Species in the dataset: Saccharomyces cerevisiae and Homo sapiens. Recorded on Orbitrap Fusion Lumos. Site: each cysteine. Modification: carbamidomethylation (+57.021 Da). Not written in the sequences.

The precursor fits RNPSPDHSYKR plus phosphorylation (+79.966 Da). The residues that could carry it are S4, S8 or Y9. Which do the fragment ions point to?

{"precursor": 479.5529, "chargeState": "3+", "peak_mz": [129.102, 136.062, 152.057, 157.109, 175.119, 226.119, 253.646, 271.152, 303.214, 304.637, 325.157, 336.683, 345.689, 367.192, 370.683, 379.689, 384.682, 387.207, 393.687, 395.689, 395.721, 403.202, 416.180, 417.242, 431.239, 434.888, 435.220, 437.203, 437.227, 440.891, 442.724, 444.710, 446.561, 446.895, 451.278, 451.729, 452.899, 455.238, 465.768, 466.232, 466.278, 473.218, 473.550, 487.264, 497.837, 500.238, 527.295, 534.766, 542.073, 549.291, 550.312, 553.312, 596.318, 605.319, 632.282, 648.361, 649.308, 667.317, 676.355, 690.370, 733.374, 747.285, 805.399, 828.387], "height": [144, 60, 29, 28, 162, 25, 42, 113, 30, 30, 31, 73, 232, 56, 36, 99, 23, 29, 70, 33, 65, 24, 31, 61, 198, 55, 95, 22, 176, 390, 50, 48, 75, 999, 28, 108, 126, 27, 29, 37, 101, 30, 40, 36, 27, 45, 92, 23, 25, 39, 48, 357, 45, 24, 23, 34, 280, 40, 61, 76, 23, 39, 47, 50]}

The ion evidence from y5^2+ at 345.689, y7^2+ at 451.729 and y4 at 553.312 matches a modified S4 and not a modification on S8. When tested against y5^2+ at 345.689, y7^2+ at 451.729 and y4 at 553.312, the placement at S4 holds and the placement at Y9 does not. The site is S4: RNPS[Phospho]PDHSYKR.

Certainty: very strong, 99%
Fragment matches: y1 = 175.12, y2 = 303.21, y3 = 466.28, y4 = 553.31, y5 = 690.37, y5^2+ = 345.69, y6 = 805.40, y6^2+ = 403.20, y7^2+ = 451.73, b2 = 271.15, b6 = 747.29, y1-H2O = 157.11, y5-H2O^2+ = 336.68, y7-H2O^2+ = 442.72, y9-H3PO4^2+ = 534.77, b4-H3PO4 = 437.23, b6-H3PO4 = 649.31, b6-H3PO4^2+ = 325.16, b7-H3PO4^2+ = 393.69, b8-H3PO4^2+ = 437.20, precursor-H3PO4^3+ = 446.90, precursor-H2O^3+ = 473.55